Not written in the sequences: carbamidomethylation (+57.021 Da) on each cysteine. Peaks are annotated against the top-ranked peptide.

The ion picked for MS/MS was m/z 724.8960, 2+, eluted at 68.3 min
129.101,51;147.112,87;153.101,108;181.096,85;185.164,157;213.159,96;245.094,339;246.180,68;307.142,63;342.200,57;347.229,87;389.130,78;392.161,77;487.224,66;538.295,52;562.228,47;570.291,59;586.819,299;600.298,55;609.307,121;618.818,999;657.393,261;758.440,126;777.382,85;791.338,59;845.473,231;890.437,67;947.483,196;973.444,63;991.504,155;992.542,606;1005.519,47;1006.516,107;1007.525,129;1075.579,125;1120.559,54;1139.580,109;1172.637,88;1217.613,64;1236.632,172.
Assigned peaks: 129.10 is y(1)-H2O, 147.11 is y(1), 185.16 is a(2), 213.16 is b(2), 245.09 is internal PM(ox), 246.18 is y(2), 347.23 is y(3), 392.16 is internal PM(ox)F, 538.30 is y(10)-CH4SO++, 570.29 is y(10)++, 586.82 is y(11)-CH4SO++, 618.82 is y(11)++, 657.39 is y(6), 758.44 is y(7), 845.47 is y(8), 992.54 is y(9), 1075.58 is y(10)-CH4SO, 1139.58 is y(10), 1172.64 is y(11)-CH4SO, 1236.63 is y(11)
Leading candidate: IVPM(ox)FSTPNVTVK [99%]
Mods: oxidation on M4 | Chemical formula: C66H109N15O19S | Calculated monoisotopic mass: 1447.7745 Da | Precursor mass error: +2.0 ppm | Bonds covered: 9 of 12 | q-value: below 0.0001 | Protein: Rhoptry neck protein RON8 (RON8, S8F1T4) | Position in protein: 2004-2016 | Organism: Toxoplasma gondii

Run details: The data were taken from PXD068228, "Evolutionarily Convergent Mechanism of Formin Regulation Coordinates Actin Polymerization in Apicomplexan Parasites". The sample was prepared from Toxoplasma gondii ME49. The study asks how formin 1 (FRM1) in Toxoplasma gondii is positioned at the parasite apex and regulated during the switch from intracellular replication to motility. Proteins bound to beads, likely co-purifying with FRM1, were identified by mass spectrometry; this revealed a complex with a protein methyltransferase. Conditions of this sample: strain: ME49; extract: in-gel tryptic digest. Proteins were digested with trypsin. Run on Orbitrap Eclipse.